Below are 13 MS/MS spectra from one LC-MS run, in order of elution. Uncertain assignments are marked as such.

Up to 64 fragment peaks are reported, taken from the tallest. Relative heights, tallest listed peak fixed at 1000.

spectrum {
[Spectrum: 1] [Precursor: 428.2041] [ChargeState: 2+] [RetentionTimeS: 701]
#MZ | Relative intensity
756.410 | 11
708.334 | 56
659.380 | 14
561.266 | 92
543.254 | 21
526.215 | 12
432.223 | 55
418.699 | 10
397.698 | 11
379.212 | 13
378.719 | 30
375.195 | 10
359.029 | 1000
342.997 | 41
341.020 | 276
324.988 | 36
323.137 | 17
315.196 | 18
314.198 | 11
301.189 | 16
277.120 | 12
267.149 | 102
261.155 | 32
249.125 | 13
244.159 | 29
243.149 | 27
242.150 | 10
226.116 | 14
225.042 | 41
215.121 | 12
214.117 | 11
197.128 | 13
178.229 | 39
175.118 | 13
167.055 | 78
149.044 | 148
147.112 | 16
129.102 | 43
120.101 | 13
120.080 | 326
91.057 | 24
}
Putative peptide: FFEGNNK, 0.98
Precursor error: +1.6 ppm | From protein: Uncharacterized protein (I4F81_011320, A0ACC3CFH5)
Peak identities: 120.080 [imm(F)], 129.102 [y(1)-H2O], 147.112 [y(1)], 261.155 [y(2)], 267.149 [a(2)], 375.195 [y(3)], 432.223 [y(4)], 543.254 [y(5)-H2O], 561.266 [y(5)], 708.334 [y(6)]

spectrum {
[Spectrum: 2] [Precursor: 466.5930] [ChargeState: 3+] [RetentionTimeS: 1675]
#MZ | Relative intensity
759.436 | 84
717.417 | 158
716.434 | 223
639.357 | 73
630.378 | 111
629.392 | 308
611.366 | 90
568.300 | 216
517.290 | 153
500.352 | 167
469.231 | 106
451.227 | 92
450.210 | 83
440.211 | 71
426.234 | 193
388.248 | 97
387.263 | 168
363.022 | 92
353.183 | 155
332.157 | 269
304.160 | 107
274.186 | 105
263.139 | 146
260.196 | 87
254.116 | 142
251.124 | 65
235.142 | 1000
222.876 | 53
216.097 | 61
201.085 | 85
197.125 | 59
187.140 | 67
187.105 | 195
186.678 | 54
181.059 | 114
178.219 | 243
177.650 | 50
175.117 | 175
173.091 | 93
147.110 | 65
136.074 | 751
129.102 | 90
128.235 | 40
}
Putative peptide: KEGPGVAELEAVAK, 0.90
Precursor error: +0.7 ppm | From protein: Uncharacterized protein (I4F81_003466, A0ACC3BSA1)
Peak identities: 129.102 [y(1)-H2O], 147.110 [y(1)], 388.248 [y(4)], 451.227 [b(5)-H2O], 469.231 [b(5)], 517.290 [y(5)], 568.300 [b(6)], 630.378 [y(6)]

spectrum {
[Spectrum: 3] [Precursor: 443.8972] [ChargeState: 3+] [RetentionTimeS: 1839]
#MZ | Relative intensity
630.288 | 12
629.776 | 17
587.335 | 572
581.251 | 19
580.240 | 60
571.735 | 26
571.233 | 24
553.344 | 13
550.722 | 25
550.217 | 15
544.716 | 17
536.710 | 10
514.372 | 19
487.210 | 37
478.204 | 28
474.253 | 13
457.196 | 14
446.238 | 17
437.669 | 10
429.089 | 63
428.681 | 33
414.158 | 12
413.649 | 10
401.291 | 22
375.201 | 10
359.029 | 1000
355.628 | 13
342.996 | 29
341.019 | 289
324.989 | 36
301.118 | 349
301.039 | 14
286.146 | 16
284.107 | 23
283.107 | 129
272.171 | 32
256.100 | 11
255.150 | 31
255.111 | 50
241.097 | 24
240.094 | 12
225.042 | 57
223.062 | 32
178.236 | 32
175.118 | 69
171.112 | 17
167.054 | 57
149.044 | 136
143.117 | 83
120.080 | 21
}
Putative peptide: unassigned

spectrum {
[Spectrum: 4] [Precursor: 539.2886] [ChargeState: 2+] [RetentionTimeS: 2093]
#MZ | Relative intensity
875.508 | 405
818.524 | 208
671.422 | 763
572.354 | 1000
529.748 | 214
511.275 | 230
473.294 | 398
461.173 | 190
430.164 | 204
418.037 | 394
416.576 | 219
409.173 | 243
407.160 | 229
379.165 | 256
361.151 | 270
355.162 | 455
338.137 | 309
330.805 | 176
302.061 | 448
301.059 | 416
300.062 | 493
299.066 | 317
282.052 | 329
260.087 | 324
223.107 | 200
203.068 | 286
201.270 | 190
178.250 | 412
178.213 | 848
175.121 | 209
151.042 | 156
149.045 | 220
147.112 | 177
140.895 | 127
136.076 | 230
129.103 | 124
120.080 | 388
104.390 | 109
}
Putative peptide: no reliable match

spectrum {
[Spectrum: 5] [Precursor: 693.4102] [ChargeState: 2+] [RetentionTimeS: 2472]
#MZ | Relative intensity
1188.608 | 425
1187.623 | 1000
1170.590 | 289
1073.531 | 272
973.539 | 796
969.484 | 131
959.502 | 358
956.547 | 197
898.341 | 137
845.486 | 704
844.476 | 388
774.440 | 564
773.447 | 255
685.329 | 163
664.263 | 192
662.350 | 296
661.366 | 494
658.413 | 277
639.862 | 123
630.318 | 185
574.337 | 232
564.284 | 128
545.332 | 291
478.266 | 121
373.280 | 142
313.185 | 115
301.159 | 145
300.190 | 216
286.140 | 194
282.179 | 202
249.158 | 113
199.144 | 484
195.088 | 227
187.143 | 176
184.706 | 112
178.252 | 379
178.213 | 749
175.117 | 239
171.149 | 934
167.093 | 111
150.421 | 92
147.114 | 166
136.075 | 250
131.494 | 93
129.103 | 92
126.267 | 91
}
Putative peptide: VVTIQALSGTGALR, 0.99
Precursor error: +1.5 ppm | From protein: Uncharacterized protein (I4F81_000181, A0ACC3BI44)
Peak identities: 171.149 [a(2)], 175.117 [y(1)], 199.144 [b(2)], 282.179 [b(3)-H2O], 300.190 [b(3)], 478.266 [y(10)-H2O²⁺], 574.337 [y(6)], 661.366 [y(7)], 774.440 [y(8)], 845.486 [y(9)], 973.539 [y(10)]
Probable second peptide in the scan: VVNNDADIGDLLK/2 at m/z 693.37, with 147.114 [y(1)], 313.185 [b(3)], 373.280 [y(3)], 545.332 [y(5)], 658.413 [y(6)], 844.476 [y(8)], 959.502 [y(9)]

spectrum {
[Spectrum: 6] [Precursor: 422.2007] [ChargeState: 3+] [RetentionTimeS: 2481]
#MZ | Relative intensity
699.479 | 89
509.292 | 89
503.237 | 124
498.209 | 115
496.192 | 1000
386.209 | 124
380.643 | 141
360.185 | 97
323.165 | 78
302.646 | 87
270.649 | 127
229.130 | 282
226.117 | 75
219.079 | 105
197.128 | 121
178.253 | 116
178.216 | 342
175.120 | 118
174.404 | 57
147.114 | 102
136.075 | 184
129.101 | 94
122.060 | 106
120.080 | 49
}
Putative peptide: unassigned

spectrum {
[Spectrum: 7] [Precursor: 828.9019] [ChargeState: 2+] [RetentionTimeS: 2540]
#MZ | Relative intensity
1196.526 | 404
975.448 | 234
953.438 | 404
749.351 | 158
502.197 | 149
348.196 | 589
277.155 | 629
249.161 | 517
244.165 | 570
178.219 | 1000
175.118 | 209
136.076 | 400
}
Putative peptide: IYAINEGFASTMDPK, 0.90
Precursor error: +1.7 ppm | From protein: Uncharacterized protein (I4F81_011888, A0ACC3CHC3)
Peak identities: 136.076 [imm(Y)], 244.165 [y(2)], 249.161 [a(2)], 277.155 [b(2)], 348.196 [b(3)], 749.351 [y(7)], 953.438 [y(9)], 1196.526 [y(11)]

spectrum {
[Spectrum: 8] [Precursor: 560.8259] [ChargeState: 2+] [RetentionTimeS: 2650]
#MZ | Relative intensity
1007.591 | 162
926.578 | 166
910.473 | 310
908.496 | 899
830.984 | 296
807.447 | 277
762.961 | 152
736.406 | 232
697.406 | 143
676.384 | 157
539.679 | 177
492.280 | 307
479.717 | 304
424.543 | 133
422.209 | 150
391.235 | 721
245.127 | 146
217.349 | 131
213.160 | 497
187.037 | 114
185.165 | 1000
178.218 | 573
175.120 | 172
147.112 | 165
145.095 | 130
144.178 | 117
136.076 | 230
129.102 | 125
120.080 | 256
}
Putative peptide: IVTAMITPFK, 0.98
Precursor error: +0.9 ppm | From protein: Uncharacterized protein (I4F81_012744, A0ACC3CK57)
Peak identities: 120.080 [imm(F)], 129.102 [y(1)-H2O], 147.112 [y(1)], 185.165 [a(2)], 213.160 [b(2)], 245.127 [int(PF)], 391.235 [y(3)], 492.280 [y(4)], 736.406 [y(6)], 807.447 [y(7)], 908.496 [y(8)]

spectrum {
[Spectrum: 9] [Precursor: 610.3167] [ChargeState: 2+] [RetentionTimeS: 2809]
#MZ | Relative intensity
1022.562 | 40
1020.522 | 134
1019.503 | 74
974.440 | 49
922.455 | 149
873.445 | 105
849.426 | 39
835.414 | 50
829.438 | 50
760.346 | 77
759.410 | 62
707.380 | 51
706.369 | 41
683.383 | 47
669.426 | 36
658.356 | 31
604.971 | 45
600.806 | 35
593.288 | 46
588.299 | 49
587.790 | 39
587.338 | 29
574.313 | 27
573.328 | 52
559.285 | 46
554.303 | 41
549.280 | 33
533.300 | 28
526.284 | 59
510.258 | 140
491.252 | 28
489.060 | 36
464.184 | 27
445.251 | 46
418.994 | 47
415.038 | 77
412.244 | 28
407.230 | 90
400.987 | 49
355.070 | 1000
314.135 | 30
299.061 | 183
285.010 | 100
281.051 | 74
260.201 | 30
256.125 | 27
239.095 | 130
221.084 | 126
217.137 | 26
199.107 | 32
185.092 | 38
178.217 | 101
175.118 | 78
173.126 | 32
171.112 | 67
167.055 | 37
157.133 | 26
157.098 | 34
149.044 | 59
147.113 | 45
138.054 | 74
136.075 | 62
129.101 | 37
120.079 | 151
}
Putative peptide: LSPSEISDMLK, 0.90
Precursor error: +1.8 ppm | From protein: Uncharacterized protein (I4F81_006142, A0ACC3C0F8)
Peak identities: 129.101 [y(1)-H2O], 147.113 [y(1)], 173.126 [a(2)], 260.201 [y(2)], 510.258 [y(9)²⁺], 593.288 [y(5)], 706.369 [y(6)], 835.414 [y(7)], 922.455 [y(8)], 1019.503 [y(9)]

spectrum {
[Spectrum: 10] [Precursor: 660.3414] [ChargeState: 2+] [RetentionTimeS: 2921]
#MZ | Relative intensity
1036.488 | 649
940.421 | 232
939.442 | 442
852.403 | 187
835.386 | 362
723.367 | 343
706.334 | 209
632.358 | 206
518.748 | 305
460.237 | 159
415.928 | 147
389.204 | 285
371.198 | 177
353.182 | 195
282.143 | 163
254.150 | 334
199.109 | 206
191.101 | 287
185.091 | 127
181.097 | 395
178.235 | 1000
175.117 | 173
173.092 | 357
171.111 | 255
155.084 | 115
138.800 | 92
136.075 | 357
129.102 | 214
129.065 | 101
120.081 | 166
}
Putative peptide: LGLPSEGAFWSR, 0.95
Precursor error: +1.0 ppm | From protein: Uncharacterized protein (I4F81_001567, A0ACC3BM29)
Peak identities: 120.081 [imm(F)], 171.111 [b(2)], 175.117 [y(1)], 353.182 [y(6)-H2O²⁺], 518.748 [y(9)²⁺], 706.334 [y(6)-NH3], 723.367 [y(6)], 835.386 [y(7)-NH3], 852.403 [y(7)], 939.442 [y(8)], 1036.488 [y(9)]

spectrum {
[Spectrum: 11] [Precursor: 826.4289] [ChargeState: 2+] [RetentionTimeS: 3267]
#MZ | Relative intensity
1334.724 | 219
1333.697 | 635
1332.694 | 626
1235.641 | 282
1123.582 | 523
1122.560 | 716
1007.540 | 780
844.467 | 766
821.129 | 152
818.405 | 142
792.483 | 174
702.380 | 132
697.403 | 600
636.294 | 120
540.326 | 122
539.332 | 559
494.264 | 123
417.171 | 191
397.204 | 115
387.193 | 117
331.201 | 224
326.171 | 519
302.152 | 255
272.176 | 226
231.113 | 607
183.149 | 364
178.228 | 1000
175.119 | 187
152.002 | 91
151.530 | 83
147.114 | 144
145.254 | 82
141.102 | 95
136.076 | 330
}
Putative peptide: FTAPLDYFGTPGLPR, 0.99
Precursor error: +1.6 ppm | From protein: Uncharacterized protein (I4F81_009069, A0ACC3C9V5)
Peak identities: 136.076 [imm(Y)], 175.119 [y(1)], 231.113 [b(2)-H2O], 272.176 [y(2)], 302.152 [b(3)-H2O], 326.171 [int(PLD)], 539.332 [y(5)], 697.403 [y(7)], 702.380 [y(13)²⁺], 844.467 [y(8)], 1007.540 [y(9)], 1122.560 [y(10)], 1235.641 [y(11)], 1332.694 [y(12)], 1333.697 [y(12)+i]

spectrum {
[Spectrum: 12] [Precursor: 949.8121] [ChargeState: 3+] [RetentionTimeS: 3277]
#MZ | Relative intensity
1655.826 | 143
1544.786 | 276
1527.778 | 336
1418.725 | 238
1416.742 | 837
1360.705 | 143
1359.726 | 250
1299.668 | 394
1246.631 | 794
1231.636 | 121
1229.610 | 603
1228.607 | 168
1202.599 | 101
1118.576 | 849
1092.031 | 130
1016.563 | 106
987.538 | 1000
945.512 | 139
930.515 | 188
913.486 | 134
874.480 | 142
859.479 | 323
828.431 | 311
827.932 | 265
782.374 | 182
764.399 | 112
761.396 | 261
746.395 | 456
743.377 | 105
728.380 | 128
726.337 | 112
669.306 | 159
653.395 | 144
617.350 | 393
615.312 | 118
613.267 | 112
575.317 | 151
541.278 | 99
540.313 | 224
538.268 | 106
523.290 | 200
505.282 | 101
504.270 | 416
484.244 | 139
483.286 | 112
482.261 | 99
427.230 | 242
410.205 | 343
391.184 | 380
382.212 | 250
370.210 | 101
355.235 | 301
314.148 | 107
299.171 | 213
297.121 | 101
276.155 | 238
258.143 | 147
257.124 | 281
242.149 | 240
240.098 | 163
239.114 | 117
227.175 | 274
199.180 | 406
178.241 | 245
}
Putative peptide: ALPVSPTPPEGGTAGDTPGEAALWAELSR, 0.90
Precursor error: +2.0 ppm | From protein: Uncharacterized protein (I4F81_005040, A0ACC3BX48)
Peak identities: 504.270 [y(4)], 575.317 [y(5)], 743.377 [y(6)-H2O], 761.396 [y(6)], 874.480 [y(7)], 945.512 [y(8)], 1016.563 [y(9)], 1202.599 [y(11)], 1299.668 [y(12)]
Probable second peptide in the scan: ILQQGIQMGAIELLDEK/2 at m/z 950.02, with 227.175 [b(2)], 276.155 [y(2)], 355.235 [b(3)], 391.184 [y(3)], 540.313 [b(5)], 617.350 [y(5)], 653.395 [b(6)], 746.395 [y(6)], 859.479 [y(7)], 930.515 [y(8)], 987.538 [y(9)], 1118.576 [y(10)], 1246.631 [y(11)], 1359.726 [y(12)], 1416.742 [y(13)]

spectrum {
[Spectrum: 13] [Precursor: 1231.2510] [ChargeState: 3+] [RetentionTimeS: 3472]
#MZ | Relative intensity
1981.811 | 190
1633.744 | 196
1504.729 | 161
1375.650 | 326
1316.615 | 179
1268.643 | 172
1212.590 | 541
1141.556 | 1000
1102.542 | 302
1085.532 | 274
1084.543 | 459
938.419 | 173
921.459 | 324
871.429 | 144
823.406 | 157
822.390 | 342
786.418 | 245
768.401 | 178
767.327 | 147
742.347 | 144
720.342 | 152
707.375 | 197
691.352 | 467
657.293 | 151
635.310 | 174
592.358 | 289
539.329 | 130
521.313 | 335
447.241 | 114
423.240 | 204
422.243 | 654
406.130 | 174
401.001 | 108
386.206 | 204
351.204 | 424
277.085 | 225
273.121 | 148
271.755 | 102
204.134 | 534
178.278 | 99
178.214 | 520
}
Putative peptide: LSGQLTDATTNPSLVAAAAEM[Oxidation]EEYAGYVDDAVAFGK, 0.90
Precursor error: +1.8 ppm | From protein: Uncharacterized protein (I4F81_005393, A0ACC3BYP7)
Peak identities: 204.134 [y(2)], 273.121 [int(SGQ)], 277.085 [int(EM[Oxidation])], 351.204 [y(3)], 386.206 [b(4)], 406.130 [int(EM[Oxidation]E)], 422.243 [y(4)], 521.313 [y(5)], 707.375 [y(7)], 768.401 [b(8)-H2O], 822.390 [y(8)], 921.459 [y(9)], 1084.543 [y(10)], 1085.532 [b(11)-NH3], 1102.542 [b(11)], 1141.556 [y(11)], 1212.590 [y(12)], 1375.650 [y(13)], 1633.744 [y(15)]

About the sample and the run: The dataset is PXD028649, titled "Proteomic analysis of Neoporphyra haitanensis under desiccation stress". Organism: Pyropia haitanensis. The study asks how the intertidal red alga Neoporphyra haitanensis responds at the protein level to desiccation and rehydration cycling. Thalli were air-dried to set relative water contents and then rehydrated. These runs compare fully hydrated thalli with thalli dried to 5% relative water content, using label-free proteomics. Sample conditions: material: thalli; treatment: desiccation to 5% relative water content. Cleaved with trypsin. Setup: Orbitrap Fusion Lumos, HCD.